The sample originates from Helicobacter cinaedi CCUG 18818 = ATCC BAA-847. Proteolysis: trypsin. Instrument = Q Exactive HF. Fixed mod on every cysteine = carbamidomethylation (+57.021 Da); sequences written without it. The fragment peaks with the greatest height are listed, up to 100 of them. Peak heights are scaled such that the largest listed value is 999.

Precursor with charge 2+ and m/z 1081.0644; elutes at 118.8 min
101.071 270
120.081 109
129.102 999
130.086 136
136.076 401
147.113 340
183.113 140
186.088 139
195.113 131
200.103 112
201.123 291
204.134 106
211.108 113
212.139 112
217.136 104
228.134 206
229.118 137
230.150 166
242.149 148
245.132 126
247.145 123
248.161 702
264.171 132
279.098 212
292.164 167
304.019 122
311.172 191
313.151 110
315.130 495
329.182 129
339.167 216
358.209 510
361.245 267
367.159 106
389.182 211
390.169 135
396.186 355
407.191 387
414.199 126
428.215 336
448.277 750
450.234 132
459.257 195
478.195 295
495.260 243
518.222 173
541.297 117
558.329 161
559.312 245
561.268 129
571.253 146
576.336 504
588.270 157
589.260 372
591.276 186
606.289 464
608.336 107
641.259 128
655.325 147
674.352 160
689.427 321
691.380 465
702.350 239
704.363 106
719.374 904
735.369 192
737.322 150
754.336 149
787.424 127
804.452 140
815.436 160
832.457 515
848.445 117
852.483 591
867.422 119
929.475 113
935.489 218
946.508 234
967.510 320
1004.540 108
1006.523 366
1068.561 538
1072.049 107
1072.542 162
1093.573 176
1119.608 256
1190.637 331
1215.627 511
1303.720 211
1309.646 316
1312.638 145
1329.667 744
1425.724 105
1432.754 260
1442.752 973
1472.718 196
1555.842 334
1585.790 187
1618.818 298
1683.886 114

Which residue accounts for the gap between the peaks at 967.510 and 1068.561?
Observed 101.051, residue mass 101.048, matched to threonine (T).

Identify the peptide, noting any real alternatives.
#1 KYDAQILNFTDYLQSLTK	confident

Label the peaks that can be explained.
mz,ion
147.113,y1+
248.161,y2+
361.245,y3+
448.277,y4+
576.336,y5+
689.427,y6+
852.483,y7+
967.510,y8+
1068.561,y9+
1215.627,y10+
1329.667,y11+
1442.752,y12+
1555.842,y13+
1683.886,y14+
935.489,y16++
292.164,b2+
407.191,b3+
606.289,b5+
719.374,b6+
832.457,b7+
946.508,b8+
1093.573,b9+
1309.646,b11+
655.325,b11++
1472.718,b12+
1585.790,b13+
129.102,y1-H2O+
130.086,y1-NH3+
230.150,y2-H2O+
558.329,y5-H2O+
559.312,y5-NH3+
1312.638,y11-NH3+
1425.724,y12-NH3+
389.182,b3-H2O+
390.169,b3-NH3+
589.260,b5-NH3+
702.350,b6-NH3+
815.436,b7-NH3+
929.475,b8-NH3+
264.171,a2+
691.380,a6+
1072.049,precursor-H2O++
1072.542,precursor-NH3++
183.113,SL-H2O internal
200.103,AQ internal
201.123,SL internal
228.134,LN internal
242.149,QI internal
279.098,YD internal
311.172,LQS-H2O internal
315.130,DAQ internal
329.182,LQS internal
428.215,DAQI internal
478.195,YDAQ internal
101.071,immonium Q
120.081,immonium F
136.076,immonium Y

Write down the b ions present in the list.
b2, b3, b5, b6, b7, b8, b9, b11, b12 and b13.